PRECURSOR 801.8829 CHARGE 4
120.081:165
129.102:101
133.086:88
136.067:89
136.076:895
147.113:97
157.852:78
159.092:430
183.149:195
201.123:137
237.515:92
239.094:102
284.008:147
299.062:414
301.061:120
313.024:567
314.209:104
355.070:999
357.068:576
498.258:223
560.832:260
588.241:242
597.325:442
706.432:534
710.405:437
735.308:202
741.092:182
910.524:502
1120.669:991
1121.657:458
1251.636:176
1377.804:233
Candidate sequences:
- EYANQFMWEYSTNYGQAPLSLLVSYTK at M+1: 60%
- another sequence or form: 40%
Observed mass: 3203.502 Da (M+1 peak)
Ion assignments:
imm(F) 120.081
y1-H2O 129.102
imm(Y) 136.076
y1 147.113
imm(W) 159.092
LS internal 201.123
LSL internal 314.209
y4 498.258
y10++ 560.832
b5-H2O 588.241
y5 597.325
y6 710.405
b6-H2O 735.308
y8 910.524
y10 1120.669

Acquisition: Material from Homo sapiens was analysed. The peptides result from digestion with trypsin. Note that fragmentation was by HCD.